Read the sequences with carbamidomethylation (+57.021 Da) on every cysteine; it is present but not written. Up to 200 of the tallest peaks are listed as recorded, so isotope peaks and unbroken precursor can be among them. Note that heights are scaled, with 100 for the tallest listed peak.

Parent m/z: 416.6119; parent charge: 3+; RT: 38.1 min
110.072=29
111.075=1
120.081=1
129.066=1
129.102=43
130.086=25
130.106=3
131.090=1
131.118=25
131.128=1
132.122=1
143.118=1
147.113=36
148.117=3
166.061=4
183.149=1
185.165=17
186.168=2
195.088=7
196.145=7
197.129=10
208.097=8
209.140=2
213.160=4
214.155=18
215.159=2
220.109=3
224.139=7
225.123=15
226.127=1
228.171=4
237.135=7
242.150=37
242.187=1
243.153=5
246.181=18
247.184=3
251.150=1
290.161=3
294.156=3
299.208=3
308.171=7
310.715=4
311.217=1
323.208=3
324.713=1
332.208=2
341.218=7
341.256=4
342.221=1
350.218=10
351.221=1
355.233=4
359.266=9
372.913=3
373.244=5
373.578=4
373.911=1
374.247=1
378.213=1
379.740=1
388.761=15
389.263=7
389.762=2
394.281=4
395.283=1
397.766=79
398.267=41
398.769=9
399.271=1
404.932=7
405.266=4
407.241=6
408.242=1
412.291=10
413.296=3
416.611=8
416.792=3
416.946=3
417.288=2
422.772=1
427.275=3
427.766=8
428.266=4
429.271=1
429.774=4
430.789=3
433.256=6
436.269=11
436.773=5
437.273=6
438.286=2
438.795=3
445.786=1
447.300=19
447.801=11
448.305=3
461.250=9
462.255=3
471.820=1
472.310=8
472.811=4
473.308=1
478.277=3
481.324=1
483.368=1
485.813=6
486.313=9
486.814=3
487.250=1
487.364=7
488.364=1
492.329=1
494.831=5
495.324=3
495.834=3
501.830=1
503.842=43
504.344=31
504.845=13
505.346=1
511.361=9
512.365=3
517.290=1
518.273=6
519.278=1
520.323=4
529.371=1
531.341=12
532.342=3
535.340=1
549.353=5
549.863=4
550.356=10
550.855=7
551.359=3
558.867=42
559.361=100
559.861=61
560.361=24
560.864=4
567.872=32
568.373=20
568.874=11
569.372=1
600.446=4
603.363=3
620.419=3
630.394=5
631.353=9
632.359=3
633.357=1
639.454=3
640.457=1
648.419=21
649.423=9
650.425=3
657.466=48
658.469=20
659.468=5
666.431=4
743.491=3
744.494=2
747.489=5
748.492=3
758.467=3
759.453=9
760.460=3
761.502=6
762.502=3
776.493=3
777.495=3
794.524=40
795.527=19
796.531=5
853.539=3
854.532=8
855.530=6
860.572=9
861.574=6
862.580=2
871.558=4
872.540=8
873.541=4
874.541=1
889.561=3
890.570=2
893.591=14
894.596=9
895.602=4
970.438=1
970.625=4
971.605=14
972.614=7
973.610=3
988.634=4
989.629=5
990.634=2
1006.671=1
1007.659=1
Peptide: IQLVHGLKLVK
Confidence: 99%
Competing matches: none in contention
Molecular formula: C59H106N16O13
Matched intensity: 68%
From protein: Synaptotagmin-17 (SYT17, Q9BSW7)
Protein positions: 363-373
Protein's organism: Homo sapiens
Observed mass: 1246.814 Da
Stretches of unproven order: none
Assignments:
| m/z | ion |
|---|---|
| 147.113 | y1 |
| 246.181 | y2 |
| 359.266 | y3 |
| 487.364 | y4 |
| 600.446 | y5 |
| 657.466 | y6 |
| 794.524 | y7 |
| 397.766 | y7^2+ |
| 893.591 | y8 |
| 447.300 | y8^2+ |
| 1006.671 | y9 |
| 503.842 | y9^2+ |
| 567.872 | y10^2+ |
| 242.150 | b2 |
| 355.233 | b3 |
| 889.561 | b8 |
| 501.830 | b9^2+ |
| 129.102 | y1-H2O |
| 130.086 | y1-NH3 |
| 228.171 | y2-H2O |
| 341.256 | y3-H2O |
| 495.324 | y9-NH3^2+ |
| 559.361 | y10-NH3^2+ |
| 224.139 | b2-H2O |
| 225.123 | b2-NH3 |
| 631.353 | b6-NH3 |
| 871.558 | b8-H2O |
| 872.540 | b8-NH3 |
| 214.155 | a2 |
| 416.611 | precursor^3+ |
| 185.165 | int. LV-CO |
| 195.088 | int. HG |
| 209.140 | int. VH-CO |
| 213.160 | int. LV |
| 237.135 | int. VH |
| 242.187 | int. LK |
| 294.156 | int. VHG |
| 299.208 | int. GLK |
| 308.171 | int. HGL |
| 341.218 | int. QLV |
| 350.218 | int. LVH |
| 407.241 | int. LVHG |
| 412.291 | int. GLKL |
| 436.269 | int. HGLK |
| 478.277 | int. QLVH |
| 110.072 | immonium H |
| 111.075 | immonium H 13C |
| 130.106 | y1-H2O 13C |
| 131.090 | y1-NH3 13C |
| 148.117 | y1 13C |
| 186.168 | int. LV-CO 13C |
| 215.159 | a2 13C |
| 226.127 | b2-NH3 13C |
| 243.153 | b2 13C |
| 247.184 | y2 13C |
| 342.221 | int. QLV 13C |
| 351.221 | int. LVH 13C |
| 398.267 | y7^2+ 13C |
| 398.769 | y7^2+ 13C2 |
| 399.271 | y7^2+ 13C3 |
| 408.242 | int. LVHG 13C |
| 413.296 | int. GLKL 13C |
| 416.946 | precursor^3+ 13C |
| 437.273 | int. HGLK 13C |
| 447.801 | y8^2+ 13C |
| 448.305 | y8^2+ 13C2 |
| 488.364 | y4 13C |
| 504.344 | y9^2+ 13C |
| 504.845 | y9^2+ 13C2 |
| 505.346 | y9^2+ 13C3 |
| 559.861 | y10-NH3^2+ 13C |
| 560.361 | y10-NH3^2+ 13C2 |
| 560.864 | y10-NH3^2+ 13C3 |
| 568.373 | y10^2+ 13C |
| 568.874 | y10^2+ 13C2 |
| 569.372 | y10^2+ 13C3 |
| 632.359 | b6-NH3 13C |
| 633.357 | b6-NH3 13C2 |
| 658.469 | y6 13C |
| 659.468 | y6 13C2 |
| 795.527 | y7 13C |
| 796.531 | y7 13C2 |
| 873.541 | b8-NH3 13C |
| 874.541 | b8-NH3 13C2 |
| 890.570 | b8 13C |
| 894.596 | y8 13C |
| 895.602 | y8 13C2 |

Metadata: The sample comes from Homo sapiens. Enzyme used for proteolysis: trypsin. Spectra were acquired by HCD fragmentation.